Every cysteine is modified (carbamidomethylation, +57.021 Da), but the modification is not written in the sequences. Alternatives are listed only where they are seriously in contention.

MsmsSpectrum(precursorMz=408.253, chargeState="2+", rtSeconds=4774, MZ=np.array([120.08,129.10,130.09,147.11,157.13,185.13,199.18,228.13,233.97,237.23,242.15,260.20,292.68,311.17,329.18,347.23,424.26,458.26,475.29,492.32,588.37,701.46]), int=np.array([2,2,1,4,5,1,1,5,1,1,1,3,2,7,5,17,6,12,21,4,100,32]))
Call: NLIQSLK (prob. 0.50); else NLIQSIK (prob. 0.50)
These differ only by I and L, which have the same mass.
Neutral mass: 814.491 Da
Peak assignments for the first candidate: y(1) 147.11, y(2) 260.20, y(3) 347.23, y(4) 475.29, y(5) 588.37, y(6) 701.46, b(2) 228.13, y(1)-H2O 129.10, y(1)-NH3 130.09, y(4)-NH3 458.26, int(IQ) 242.15, int(IQS-H2O) 311.17, int(IQS) 329.18

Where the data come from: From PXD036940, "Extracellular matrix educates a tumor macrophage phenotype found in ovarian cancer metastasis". Sample organism: Homo sapiens. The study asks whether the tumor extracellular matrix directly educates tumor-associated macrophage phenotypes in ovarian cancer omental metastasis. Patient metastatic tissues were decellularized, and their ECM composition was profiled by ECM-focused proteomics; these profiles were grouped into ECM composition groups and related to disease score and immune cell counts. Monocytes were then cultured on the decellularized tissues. The sample: clinical group: ovarian cancer metastasis; extract: ECM enrichment, urea solubilization, trypsin digest. The digestion used trypsin. Spectra from Q Exactive.